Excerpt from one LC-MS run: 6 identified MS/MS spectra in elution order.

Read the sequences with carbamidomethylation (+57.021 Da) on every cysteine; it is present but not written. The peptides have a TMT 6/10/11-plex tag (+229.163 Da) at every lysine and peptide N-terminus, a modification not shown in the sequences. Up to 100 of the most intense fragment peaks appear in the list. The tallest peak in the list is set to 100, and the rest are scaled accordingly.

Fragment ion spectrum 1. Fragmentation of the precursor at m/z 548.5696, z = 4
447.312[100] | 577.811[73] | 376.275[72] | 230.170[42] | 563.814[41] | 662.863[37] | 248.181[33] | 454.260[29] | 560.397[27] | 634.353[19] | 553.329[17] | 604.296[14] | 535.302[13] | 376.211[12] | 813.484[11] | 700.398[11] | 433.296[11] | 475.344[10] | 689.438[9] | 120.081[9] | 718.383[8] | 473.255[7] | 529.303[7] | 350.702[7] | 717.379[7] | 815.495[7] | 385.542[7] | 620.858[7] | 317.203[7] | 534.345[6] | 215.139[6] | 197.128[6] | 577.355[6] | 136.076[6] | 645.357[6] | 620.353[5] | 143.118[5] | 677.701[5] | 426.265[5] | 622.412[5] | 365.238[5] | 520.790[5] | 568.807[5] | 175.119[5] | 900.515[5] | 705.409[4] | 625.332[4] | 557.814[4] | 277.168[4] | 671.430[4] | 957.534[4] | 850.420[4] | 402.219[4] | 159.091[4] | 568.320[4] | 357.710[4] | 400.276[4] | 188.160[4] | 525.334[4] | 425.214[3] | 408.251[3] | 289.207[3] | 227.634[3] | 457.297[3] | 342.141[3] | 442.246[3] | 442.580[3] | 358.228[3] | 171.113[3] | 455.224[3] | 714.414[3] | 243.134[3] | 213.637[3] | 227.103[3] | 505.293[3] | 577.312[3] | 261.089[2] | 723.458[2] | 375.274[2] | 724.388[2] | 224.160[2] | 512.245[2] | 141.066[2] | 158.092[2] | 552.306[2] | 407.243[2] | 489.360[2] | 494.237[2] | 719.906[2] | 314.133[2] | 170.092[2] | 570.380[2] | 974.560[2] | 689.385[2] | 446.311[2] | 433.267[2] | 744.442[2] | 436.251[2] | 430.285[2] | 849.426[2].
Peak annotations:
* 376.275 = y1 +K
* 447.312 = y2 +A
* 224.160 = y2++
* 560.397 = y3 +I
* 689.438 = y4 +E
* 689.385 = y12++
* 317.203 = b1 +S
* 454.260 = b2 +H
* 227.634 = b2++
* 553.329 = b3 +V
* 277.168 = b3++
* 700.398 = b4 +F
* 350.702 = b4++
* 813.484 = b5 +L
* 407.243 = b5++
* 900.515 = b6 +S
* 957.534 = b7 +G
* 430.285 = y2-NH3
* 671.430 = y4-H2O
* 436.251 = b2-H2O
* 289.207 = a1
* 426.265 = a2
* 525.334 = a3
* 120.081 = imm(F)
* 230.170 = whole tag
Putative IDs:
- SHVFLSGM(+15.99)GGLGLEIAK at M+1 [0.90]
Monoisotopic mass: 2189.2284 Da
Source protein: Ubiquitin-like modifier-activating enzyme 6 (UBA6, A0AVT1)

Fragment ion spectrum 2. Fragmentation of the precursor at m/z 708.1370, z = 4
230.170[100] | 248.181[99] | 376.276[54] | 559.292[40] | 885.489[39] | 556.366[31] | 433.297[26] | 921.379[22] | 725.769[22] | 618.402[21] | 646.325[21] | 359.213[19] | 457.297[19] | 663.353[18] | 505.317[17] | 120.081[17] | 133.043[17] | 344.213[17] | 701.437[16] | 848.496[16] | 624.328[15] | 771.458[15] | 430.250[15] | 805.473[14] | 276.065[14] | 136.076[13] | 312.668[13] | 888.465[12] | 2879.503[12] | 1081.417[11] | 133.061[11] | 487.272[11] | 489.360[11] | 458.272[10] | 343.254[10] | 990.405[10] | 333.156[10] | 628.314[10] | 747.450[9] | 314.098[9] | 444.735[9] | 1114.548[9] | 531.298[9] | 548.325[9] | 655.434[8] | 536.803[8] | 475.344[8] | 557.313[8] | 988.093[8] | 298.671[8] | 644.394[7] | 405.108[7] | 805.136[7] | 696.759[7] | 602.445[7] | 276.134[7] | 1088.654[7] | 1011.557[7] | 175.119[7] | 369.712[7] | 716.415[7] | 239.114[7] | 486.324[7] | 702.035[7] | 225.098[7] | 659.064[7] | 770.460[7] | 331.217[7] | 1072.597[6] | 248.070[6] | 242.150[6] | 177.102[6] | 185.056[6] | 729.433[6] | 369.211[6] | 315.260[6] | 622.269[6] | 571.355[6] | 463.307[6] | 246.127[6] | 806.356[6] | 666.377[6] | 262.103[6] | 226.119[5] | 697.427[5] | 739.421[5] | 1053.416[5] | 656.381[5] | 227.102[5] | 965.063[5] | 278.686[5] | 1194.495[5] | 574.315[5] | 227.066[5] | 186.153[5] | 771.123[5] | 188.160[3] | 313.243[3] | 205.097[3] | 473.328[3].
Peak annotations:
* 376.276 = y1 +K
* 433.297 = y2 +G
* 548.325 = y3 +D
* 663.353 = y4 +D
* 888.465 = y6 +PQ
* 444.735 = y6++
* 1114.548 = y8 +PE
* 344.213 = b1 +N
* 457.297 = b2 +I
* 556.366 = b3 +V
* 655.434 = b4 +V
* 770.460 = b5 +D
* 885.489 = b6 +D
* 531.298 = y3-NH3
* 646.325 = y4-NH3
* 716.415 = int TEQK
* 230.170 = whole tag
* 771.458 = b5 isotope
Putative IDs:
- NIVVDDITEQKPEPQDDGK at M+2 [0.95]
- NIVVDDITEQ(+0.98)KPEPQDDGK at M+1 [0.05]
The 1 Da shift has two readings: isotope or deamidation.
Monoisotopic mass: 2826.5220 Da
Source protein: Ribosomal biogenesis protein LAS1L (LAS1L, Q9Y4W2)

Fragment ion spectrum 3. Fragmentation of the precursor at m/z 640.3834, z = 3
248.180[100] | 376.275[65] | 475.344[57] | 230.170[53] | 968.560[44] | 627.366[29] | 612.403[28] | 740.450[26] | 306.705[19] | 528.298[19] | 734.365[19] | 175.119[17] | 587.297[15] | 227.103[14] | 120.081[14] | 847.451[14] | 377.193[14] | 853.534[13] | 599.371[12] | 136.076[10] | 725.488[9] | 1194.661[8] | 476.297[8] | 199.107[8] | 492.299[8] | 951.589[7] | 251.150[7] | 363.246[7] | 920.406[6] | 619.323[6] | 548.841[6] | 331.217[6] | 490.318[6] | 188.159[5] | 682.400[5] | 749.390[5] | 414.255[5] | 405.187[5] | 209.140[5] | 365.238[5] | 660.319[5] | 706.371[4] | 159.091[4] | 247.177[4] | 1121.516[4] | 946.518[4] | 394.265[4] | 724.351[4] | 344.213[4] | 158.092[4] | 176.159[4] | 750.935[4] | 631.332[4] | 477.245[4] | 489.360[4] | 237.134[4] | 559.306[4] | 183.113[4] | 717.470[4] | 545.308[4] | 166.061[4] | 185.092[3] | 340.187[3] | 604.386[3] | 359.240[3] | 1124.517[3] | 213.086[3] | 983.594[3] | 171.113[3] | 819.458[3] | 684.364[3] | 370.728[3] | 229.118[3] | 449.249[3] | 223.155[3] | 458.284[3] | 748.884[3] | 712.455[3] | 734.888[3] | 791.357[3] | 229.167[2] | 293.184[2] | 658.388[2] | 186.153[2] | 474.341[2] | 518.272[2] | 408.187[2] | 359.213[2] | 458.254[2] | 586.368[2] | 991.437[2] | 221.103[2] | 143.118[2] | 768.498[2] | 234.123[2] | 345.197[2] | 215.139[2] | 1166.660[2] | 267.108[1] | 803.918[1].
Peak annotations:
* 376.275 = y1 +K
* 475.344 = y2 +V
* 612.403 = y3 +H
* 306.705 = y3++
* 725.488 = y4 +L
* 363.246 = y4++
* 951.589 = y6 +PE
* 476.297 = y6++
* 414.255 = b2 +PS
* 528.298 = b3 +N
* 627.366 = b4 +V
* 740.450 = b5 +L
* 853.534 = b6 +L
* 968.560 = b7 +D
* 1194.661 = b9 +PE
* 599.371 = a4
* 712.455 = a5
* 1166.660 = a9
* 340.187 = int PEL
* 477.245 = int PELH
* 230.170 = whole tag
Putative IDs:
- PSNVLLDPELHVK [0.99]
Monoisotopic mass: 1918.1293 Da
Source protein: Receptor-interacting serine/threonine-protein kinase 3 (RIPK3, Q9Y572)

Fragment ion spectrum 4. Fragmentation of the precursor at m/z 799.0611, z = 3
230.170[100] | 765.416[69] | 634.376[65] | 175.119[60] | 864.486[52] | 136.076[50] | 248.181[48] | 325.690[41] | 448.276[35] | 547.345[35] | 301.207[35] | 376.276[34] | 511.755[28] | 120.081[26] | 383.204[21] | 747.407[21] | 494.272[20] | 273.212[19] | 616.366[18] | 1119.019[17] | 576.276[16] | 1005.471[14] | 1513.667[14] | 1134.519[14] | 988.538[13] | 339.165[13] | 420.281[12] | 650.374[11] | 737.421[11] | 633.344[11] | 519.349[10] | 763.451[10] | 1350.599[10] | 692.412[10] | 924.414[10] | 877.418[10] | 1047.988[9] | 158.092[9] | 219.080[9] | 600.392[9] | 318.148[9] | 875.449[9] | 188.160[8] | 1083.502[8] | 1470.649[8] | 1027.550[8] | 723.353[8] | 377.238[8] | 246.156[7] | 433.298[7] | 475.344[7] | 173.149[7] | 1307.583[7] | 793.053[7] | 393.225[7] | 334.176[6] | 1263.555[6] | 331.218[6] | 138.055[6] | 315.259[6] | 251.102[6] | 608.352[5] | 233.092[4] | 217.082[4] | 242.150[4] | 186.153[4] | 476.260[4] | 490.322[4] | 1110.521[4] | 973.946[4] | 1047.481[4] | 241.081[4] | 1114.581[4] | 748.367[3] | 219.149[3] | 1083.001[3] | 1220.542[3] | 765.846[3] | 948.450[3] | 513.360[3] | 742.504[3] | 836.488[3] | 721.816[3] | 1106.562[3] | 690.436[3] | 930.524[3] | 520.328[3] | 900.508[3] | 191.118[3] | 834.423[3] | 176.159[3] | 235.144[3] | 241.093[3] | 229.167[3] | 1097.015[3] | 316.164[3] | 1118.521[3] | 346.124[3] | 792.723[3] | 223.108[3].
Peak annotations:
* 175.119 = y1 +R
* 246.156 = y2 +A
* 393.225 = y3 +F
* 494.272 = y4 +T
* 650.374 = y5 +R
* 325.690 = y5++
* 383.204 = y6++ +D
* 511.755 = y9++ +GAE
* 576.276 = y10++ +E
* 765.846 = y13++ +YSE
* 924.414 = y16++ +SMV
* 973.946 = y17++ +V
* 1047.481 = y18++ +F
* 301.207 = b1 +A
* 448.276 = b2 +F
* 547.345 = b3 +V
* 634.376 = b4 +S
* 765.416 = b5 +M
* 864.486 = b6 +V
* 1027.550 = b7 +Y
* 1114.581 = b8 +S
* 1110.521 = b18++
* 158.092 = y1-NH3
* 476.260 = y4-H2O
* 633.344 = y5-NH3
* 748.367 = y6-NH3
* 877.418 = y7-NH3
* 948.450 = y8-NH3
* 1005.471 = y9-NH3
* 1134.519 = y10-NH3
* 1263.555 = y11-NH3
* 1350.599 = y12-NH3
* 1513.667 = y13-NH3
* 616.366 = b4-H2O
* 747.407 = b5-H2O
* 273.212 = a1
* 420.281 = a2
* 519.349 = a3
* 737.421 = a5
* 836.488 = a6
* 792.723 = p-H2O+++
* 793.053 = p-NH3+++
* 217.082 = int SE
* 219.080 = int SM
* 223.108 = int YS-CO
* 233.092 = int YS-H2O
* 251.102 = int YS
* 316.164 = int FVS-H2O
* 318.148 = int VSM
* 334.176 = int FVS
* 346.124 = int SEE
* 120.081 = imm(F)
* 136.076 = imm(Y)
* 230.170 = whole tag
* 1047.988 = y18++ isotope
Putative IDs:
- AFVSMVYSEEGAEDRTFAR at M+1 [0.99]
Monoisotopic mass: 2393.1525 Da
Source protein: Structural maintenance of chromosomes protein 1A (SMC1A, Q14683)

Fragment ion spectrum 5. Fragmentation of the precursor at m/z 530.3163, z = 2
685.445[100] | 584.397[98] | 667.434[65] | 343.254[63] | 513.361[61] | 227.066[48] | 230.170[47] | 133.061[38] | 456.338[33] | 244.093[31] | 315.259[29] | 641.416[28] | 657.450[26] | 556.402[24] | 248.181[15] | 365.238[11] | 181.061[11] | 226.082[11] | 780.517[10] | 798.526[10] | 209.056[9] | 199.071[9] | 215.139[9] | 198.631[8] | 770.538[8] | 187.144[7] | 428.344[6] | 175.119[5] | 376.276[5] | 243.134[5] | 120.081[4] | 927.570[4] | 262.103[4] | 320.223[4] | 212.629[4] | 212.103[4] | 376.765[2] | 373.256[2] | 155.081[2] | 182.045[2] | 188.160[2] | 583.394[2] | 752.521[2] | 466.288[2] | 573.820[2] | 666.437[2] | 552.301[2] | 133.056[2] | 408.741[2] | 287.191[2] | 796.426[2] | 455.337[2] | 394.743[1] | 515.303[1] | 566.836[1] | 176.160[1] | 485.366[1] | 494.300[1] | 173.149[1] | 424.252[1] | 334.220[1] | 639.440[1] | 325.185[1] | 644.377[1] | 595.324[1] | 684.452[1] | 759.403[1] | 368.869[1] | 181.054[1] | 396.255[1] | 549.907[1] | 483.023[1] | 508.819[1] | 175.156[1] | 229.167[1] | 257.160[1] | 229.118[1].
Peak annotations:
* 133.061 = y1 +N
* 262.103 = y2 +E
* 343.254 = b1 +I
* 456.338 = b2 +L
* 513.361 = b3 +G
* 584.397 = b4 +A
* 685.445 = b5 +T
* 798.526 = b6 +I
* 927.570 = b7 +E
* 244.093 = y2-H2O
* 667.434 = b5-H2O
* 780.517 = b6-H2O
* 315.259 = a1
* 428.344 = a2
* 485.366 = a3
* 556.402 = a4
* 657.450 = a5
* 770.538 = a6
* 187.144 = int TI-CO
* 215.139 = int TI
* 243.134 = int IE
* 230.170 = whole tag
Putative IDs:
- ILGATIEN [0.98]
Monoisotopic mass: 1058.6175 Da
Specificity: one end was not made by the enzyme

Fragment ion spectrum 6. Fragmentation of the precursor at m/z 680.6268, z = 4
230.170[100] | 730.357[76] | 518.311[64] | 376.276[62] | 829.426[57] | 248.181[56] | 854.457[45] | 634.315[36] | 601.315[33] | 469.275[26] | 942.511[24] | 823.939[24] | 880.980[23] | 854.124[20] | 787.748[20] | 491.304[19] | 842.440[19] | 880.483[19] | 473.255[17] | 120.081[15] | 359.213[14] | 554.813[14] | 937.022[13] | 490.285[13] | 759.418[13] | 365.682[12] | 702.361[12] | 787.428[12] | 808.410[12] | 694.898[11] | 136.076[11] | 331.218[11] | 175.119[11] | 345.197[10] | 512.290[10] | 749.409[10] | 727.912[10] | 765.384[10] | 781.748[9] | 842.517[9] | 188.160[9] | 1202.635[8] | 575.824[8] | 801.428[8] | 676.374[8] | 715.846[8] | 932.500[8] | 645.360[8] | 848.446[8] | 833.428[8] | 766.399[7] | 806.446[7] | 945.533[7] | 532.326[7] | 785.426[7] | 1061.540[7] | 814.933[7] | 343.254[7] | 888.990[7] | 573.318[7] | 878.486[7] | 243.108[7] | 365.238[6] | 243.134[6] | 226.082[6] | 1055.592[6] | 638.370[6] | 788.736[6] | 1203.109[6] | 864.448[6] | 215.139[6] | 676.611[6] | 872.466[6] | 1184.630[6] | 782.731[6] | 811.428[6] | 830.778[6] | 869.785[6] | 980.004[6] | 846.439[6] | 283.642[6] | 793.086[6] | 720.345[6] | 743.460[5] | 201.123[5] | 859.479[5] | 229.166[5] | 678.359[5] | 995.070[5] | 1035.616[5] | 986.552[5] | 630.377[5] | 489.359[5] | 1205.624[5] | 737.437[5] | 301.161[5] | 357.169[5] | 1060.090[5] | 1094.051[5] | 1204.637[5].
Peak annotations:
* 376.276 = y1 +K
* 491.304 = y2 +D
* 1035.616 = y6
* 518.311 = y6++
* 575.824 = y7++ +D
* 469.275 = y9+++ +VR
* 512.290 = y10+++ +E
* 888.990 = y12++ +LE
* 945.533 = y13++ +I
* 995.070 = y14++ +V
* 749.409 = y16+++ +QE
* 787.428 = y17+++ +N
* 359.213 = b1 +E
* 473.255 = b2 +N
* 601.315 = b3 +Q
* 730.357 = b4 +E
* 829.426 = b5 +V
* 942.511 = b6 +I
* 1055.592 = b7 +L
* 1184.630 = b8 +E
* 842.440 = b12++
* 980.004 = b14++ +FQ
* 781.748 = b17+++ +LRD
* 630.377 = y3-NH3
* 743.460 = y4-NH3
* 645.360 = y8-NH3++
* 694.898 = y9-NH3++
* 759.418 = y10-NH3++
* 823.939 = y11-NH3++
* 880.483 = y12-NH3++
* 937.022 = y13-NH3++
* 986.552 = y14-NH3++
* 833.428 = b12-H2O++
* 331.218 = a1
* 573.318 = a3
* 702.361 = a4
* 801.428 = a5
* 215.139 = int LE-CO
* 243.108 = int NQ
* 243.134 = int LE
* 120.081 = imm(F)
* 230.170 = whole tag
* 880.980 = y12-NH3++ isotope
Putative IDs:
- ENQEVILEEVRDFQLRDK at M+1 [0.99]
Monoisotopic mass: 2717.4754 Da
Source protein: Sortilin-related receptor (SORL1, Q92673)

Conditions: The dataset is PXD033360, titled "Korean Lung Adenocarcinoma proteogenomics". The specimen is from Homo sapiens. Sample details: material: lung tissue; clinical group: never-smoker lung adenocarcinoma without EGFR or ALK alteration; extract: tryptic peptides, high-pH reversed-phase fraction, global proteome; fraction: 23. Protease used: trypsin. The measurements used Q Exactive as the mass spectrometer and HCD for fragmentation.